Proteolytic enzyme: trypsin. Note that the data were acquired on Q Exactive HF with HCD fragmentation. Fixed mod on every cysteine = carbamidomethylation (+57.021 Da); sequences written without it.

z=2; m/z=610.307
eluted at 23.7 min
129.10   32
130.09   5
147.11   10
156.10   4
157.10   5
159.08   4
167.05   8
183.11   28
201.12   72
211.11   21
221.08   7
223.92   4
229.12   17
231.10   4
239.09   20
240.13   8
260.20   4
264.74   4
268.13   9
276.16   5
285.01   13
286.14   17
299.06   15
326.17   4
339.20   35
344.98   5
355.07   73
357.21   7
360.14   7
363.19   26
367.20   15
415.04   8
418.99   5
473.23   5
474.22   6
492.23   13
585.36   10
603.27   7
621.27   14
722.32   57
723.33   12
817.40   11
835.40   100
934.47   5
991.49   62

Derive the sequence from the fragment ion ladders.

The neutral mass calculated from the precursor m/z 610.307 and charge 2+ is 1218.599 Da.

Here is the y series, read from the C-terminus and starting from water plus a proton (19.018):
y1 147.11: +128.09 = K
y2 276.16: +129.05 = E
y3 363.19: +87.03 = S
y4 492.23: +129.04 = E
y5 621.27: +129.04 = E
y6 722.32: +101.05 = T
y7 835.40: +113.08 = L/I
y8 934.47: +99.07 = V
y9 991.49: +57.02 = G
Subtract the last y ion from the whole peptide (MH+): 228.12 = maybe D + L/I, or E + V; order not shown

Starting from a proton (1.007), the b series reads from the N-terminus:
b2 229.12: +228.11 = maybe D + L/I, or E + V, or M + P; order not shown
b3 286.14: +57.02 = G

Together the steps give [228.11]GVLTEESEK, with each open stretch written as its mass. L = Leu or Ile.

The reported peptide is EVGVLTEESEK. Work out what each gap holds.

The gap of 228.11 is EV, calculated 228.111.
Its calculated mass is 1218.598 Da, and the precursor gives 1218.599.

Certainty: almost certain
Peaks accounted for: y1-18 at 129.10, y1-17 at 130.09, y1 at 147.11, internal-VG at 157.10, a2 at 201.12, b2-18 at 211.11, b2 at 229.12, internal-TE at 231.10, b3-18 at 268.13, y2 at 276.16, b3 at 286.14, internal-TEE at 360.14, y3 at 363.19, b4-18 at 367.20, internal-LTEE at 473.23, y4-18 at 474.22, y4 at 492.23, y5-18 at 603.27, y5 at 621.27, y6 at 722.32, y7-18 at 817.40, y7 at 835.40, y8 at 934.47, y9 at 991.49